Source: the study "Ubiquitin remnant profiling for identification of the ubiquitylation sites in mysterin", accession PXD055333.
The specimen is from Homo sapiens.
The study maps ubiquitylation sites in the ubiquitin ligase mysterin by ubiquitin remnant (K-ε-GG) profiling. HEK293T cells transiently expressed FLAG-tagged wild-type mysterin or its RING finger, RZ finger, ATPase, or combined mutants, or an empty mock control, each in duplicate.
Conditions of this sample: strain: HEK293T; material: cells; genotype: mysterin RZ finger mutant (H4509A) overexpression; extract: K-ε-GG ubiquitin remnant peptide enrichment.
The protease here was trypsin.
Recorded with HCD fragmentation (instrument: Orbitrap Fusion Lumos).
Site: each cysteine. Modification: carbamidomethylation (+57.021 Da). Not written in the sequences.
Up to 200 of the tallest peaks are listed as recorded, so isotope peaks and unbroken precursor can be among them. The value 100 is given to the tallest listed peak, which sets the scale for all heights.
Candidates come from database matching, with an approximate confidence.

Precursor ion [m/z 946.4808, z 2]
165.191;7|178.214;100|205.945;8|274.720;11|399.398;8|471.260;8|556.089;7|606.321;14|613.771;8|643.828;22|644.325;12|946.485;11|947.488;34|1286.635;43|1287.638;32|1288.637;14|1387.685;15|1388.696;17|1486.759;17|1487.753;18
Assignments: 1286.635 [y12], 643.828 [y12^2], 1387.685 [y13], 1486.759 [y14], 606.321 [b4], 946.485 [p^2], 644.325 [y12^2 isotope], 1287.638 [y12 isotope], 1288.637 [y12 2nd isotope], 1388.696 [y13 isotope], 1487.753 [y14 isotope]
Top candidate: YK(gg)VTPPAVTGSPEFER
P(correct): 60%
Other contenders: anything else - 40%
Precursor neutral mass: 1890.947 Da